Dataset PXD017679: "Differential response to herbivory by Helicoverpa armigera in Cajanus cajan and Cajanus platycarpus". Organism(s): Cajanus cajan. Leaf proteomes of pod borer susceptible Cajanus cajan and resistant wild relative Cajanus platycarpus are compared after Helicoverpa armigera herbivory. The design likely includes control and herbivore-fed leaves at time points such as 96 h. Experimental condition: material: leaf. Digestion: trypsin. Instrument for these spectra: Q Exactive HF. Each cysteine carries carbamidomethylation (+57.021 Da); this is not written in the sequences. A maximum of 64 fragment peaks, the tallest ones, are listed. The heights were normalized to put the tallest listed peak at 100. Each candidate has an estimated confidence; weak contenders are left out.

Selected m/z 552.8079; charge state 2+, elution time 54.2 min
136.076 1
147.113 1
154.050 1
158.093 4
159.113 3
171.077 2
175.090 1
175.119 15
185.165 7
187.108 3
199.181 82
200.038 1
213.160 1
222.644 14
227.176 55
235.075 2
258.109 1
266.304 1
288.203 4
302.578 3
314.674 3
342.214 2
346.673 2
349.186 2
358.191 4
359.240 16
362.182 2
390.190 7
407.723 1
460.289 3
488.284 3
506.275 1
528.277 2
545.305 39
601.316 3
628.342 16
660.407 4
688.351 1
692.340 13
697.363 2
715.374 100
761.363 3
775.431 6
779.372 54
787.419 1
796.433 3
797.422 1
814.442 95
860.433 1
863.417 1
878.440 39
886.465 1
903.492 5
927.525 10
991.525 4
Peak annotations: y1 175.119, y2 288.203, y3 359.240, y4 488.284, y5 545.305, y6 692.340, y6++ 346.673, y7 779.372, y7++ 390.190, y8 878.440, y9 991.525, b2 227.176, y1-NH3 158.093, y3-NH3 342.214, y5-NH3 528.277, y6-CH4SO 628.342, y6-CH4SO++ 314.674, y7-CH4SO 715.374, y7-H2O 761.363, y7-CH4SO++ 358.191, y8-CH4SO 814.442, y8-H2O 860.433, y9-CH4SO 927.525, a2 199.181, int(VS-CO) 159.113, int(LV-CO) 185.165, int(VS) 187.108, int(LV) 213.160, int(SM[Oxidation]) 235.075, int(GEA) 258.109
Rank 1: LLVSM[Oxidation]GEALR
ID confidence: 99%
Close rivals: -
Chemical formula: C47H85N13O15S
Theoretical neutral mass: 1103.6009 Da
Error: +0.3 ppm
Intensity explained: 90%
Source protein: Sedoheptulose-1,7-bisphosphatase, chloroplastic (KK1_020103, A0A151U993)
Order taken from the database: none